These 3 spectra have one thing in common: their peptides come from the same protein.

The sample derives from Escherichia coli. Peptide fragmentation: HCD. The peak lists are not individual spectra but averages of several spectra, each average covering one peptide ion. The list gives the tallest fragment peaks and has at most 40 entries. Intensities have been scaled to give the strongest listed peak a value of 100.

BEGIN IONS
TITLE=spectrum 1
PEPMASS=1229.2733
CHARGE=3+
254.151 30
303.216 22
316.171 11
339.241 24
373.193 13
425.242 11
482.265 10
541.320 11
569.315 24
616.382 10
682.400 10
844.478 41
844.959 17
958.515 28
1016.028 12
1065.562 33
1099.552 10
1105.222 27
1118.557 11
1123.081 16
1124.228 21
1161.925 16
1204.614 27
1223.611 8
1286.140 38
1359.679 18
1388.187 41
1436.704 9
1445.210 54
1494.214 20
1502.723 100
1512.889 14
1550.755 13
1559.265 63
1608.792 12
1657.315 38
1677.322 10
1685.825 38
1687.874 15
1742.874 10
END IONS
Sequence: MAIGPVIDNGFYYDVDLDRTLTQEDVEALEKR
Confidence: 0.99
Alternative assignments: none
Peak assignments:
mz,ion
254.15,GPV internal
303.22,y2
316.17,b3
373.19,b4
425.24,PVID internal
541.32,a6
569.32,b6
616.38,y5
682.40,b7
958.52,y16++
1016.03,y17++
1065.56,y18++
1123.08,y19++
1124.23,y29+++
1161.93,y30+++
1204.61,y20++
1223.61,precursor-NH3+++
1286.14,y21++
1359.68,y22++
1388.19,y23++
1436.70,y24-NH3++
1445.21,y24++
1494.21,y25-NH3++
1502.72,y25++
1550.76,y26-NH3++
1559.27,y26++
1608.79,y27++
1657.32,y28++
1677.32,y29-NH3++
1685.83,y29++

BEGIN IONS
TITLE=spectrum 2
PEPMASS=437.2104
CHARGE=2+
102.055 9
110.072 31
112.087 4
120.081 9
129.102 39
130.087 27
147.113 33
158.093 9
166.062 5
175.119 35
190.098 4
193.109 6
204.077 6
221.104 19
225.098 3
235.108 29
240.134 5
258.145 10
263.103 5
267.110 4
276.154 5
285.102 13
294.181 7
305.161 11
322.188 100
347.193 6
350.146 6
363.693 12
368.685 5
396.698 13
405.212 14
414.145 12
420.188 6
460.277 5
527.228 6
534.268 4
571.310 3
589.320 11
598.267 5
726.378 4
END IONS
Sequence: M(+15.99)HELAEK
Confidence: 0.99
Alternative assignments: none
Peak assignments:
mz,ion
102.06,immonium E
110.07,immonium H
129.10,y1-H2O
130.09,y1-NH3
147.11,y1
221.10,b2-CH4SO
258.15,y2-H2O
276.15,y2
285.10,b2
347.19,y3
350.15,b3-CH4SO
363.69,y6++
405.21,precursor-CH4SO++
414.15,b3
460.28,y4
527.23,b4
534.27,b5-CH4SO
571.31,y5-H2O
589.32,y5
598.27,b5
726.38,y6

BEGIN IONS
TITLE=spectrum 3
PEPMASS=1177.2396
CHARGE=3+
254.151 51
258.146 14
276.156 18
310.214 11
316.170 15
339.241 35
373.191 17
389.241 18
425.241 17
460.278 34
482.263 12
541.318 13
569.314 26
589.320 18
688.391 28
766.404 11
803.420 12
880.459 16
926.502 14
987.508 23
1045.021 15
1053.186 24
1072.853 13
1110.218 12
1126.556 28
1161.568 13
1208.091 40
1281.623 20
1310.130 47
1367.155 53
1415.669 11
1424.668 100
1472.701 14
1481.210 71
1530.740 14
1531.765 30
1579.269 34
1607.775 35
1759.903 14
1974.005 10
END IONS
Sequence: MAIGPVIDNGFYYDVDLDRTLTQEDVEALEK
Confidence: 0.99
Alternative assignments: none
Peak assignments:
mz,ion
254.15,GPV internal
258.15,y2-H2O
276.16,y2
310.21,PVI internal
316.17,b3
373.19,b4
389.24,y3
425.24,PVID internal
460.28,y4
541.32,a6
569.31,b6
589.32,y5
688.39,y6
766.40,y13++
803.42,y7
880.46,y15++
987.51,y17++
1045.02,y18++
1126.56,y19++
1161.57,y10
1208.09,y20++
1281.62,y21++
1310.13,y22++
1367.16,y23++
1415.67,y24-H2O++
1424.67,y24++
1472.70,y25-NH3++
1481.21,y25++
1530.74,y26++
1579.27,y27++
1607.78,y28++
1759.90,y15
1974.01,y17

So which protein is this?
Threonine--tRNA ligase (thrS, P0A8M3).

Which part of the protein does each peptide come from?
MAIGPVIDNGFYYDVDLDRTLTQEDVEALEK (92-122), MAIGPVIDNGFYYDVDLDRTLTQEDVEALEKR (92-123), MHELAEK (124-130).

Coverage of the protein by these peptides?
39/642 residues (6%).